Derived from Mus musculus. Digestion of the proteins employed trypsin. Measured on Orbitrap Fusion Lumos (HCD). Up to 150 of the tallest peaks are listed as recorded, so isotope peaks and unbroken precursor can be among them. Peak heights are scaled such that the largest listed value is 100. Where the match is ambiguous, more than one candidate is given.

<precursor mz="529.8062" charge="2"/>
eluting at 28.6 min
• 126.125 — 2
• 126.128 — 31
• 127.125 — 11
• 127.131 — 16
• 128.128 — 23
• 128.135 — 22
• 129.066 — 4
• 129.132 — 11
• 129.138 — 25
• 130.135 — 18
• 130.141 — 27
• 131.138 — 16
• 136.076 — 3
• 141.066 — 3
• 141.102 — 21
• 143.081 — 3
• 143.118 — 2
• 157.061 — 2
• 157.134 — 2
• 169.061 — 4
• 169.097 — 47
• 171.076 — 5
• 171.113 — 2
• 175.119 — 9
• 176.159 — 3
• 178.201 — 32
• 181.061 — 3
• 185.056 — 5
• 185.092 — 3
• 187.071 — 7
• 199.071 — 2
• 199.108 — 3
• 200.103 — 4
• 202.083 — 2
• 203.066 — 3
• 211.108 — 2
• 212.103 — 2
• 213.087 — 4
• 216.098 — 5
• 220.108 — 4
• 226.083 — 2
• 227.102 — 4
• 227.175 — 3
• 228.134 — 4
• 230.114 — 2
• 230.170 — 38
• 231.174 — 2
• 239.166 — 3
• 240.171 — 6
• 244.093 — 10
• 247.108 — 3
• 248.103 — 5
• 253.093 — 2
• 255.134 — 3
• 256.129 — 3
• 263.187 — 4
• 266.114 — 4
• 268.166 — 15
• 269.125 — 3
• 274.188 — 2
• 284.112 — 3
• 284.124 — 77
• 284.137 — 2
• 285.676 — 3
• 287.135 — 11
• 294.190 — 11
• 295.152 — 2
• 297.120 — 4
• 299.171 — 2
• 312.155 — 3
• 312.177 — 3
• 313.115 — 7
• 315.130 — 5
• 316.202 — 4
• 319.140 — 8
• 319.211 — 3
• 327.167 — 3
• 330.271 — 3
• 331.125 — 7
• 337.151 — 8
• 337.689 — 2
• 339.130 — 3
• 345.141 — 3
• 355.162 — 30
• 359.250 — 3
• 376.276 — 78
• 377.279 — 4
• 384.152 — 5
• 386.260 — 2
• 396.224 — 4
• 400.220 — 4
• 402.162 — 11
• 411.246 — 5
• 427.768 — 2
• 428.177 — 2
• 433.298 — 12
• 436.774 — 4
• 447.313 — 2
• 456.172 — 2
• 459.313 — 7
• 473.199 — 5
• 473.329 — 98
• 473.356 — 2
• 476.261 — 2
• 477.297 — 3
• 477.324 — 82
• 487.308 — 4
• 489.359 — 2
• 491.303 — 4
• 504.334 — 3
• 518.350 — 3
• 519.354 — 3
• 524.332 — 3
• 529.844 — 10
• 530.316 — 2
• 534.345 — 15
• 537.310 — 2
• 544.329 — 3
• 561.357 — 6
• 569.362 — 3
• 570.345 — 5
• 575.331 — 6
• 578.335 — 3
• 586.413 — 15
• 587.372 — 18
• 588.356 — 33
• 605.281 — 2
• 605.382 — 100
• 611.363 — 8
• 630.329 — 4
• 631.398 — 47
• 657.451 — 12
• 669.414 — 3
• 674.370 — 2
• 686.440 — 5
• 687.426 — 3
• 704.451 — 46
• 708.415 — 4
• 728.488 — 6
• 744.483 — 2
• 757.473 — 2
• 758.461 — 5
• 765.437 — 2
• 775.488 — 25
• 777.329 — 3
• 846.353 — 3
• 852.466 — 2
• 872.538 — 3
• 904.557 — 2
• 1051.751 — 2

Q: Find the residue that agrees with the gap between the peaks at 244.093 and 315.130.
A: The peaks are 71.037 apart, matching alanine (A) with residue mass 71.037.

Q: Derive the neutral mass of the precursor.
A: A neutral mass of 1057.598 Da follows from (m/z − 1.00728) × 2.

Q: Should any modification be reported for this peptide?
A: Yes, the peptide carries a TMT 6/10/11-plex tag on K9.

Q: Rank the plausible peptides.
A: GEGALPTGK(+229.16)
Confidence: confident
Other candidates: nothing close

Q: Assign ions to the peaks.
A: {"126.125": "reporter ion", "126.128": "reporter ion", "127.125": "reporter ion", "127.131": "reporter ion", "128.128": "reporter ion", "128.135": "reporter ion", "129.132": "reporter ion", "129.138": "reporter ion", "130.135": "reporter ion", "130.141": "reporter ion", "131.138": "reporter ion", "169.061": "b2-H2O", "187.071": "b2", "216.098": "a3", "226.083": "b3-H2O", "230.170": "tag ion", "231.174": "tag ion isotope", "244.093": "b3", "287.135": "a4", "297.120": "b4-H2O", "315.130": "b4", "316.202": "y4 2+", "359.250": "y1-NH3", "376.276": "y1", "377.279": "y1 isotope", "427.768": "y7-H2O 2+", "433.298": "y2", "436.774": "y7 2+", "534.345": "y3", "631.398": "y4", "744.483": "y5", "872.538": "y7"}

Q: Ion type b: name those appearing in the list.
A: b2, b3 and b4.

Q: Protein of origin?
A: Protein LYRIC (Mtdh, Q80WJ7), residues 430 to 438.

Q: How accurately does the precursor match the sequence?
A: The m/z calculates to 529.8058, so the error is +0.7 ppm.

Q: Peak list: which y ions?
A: y1, y2, y3, y4, y5 and y7.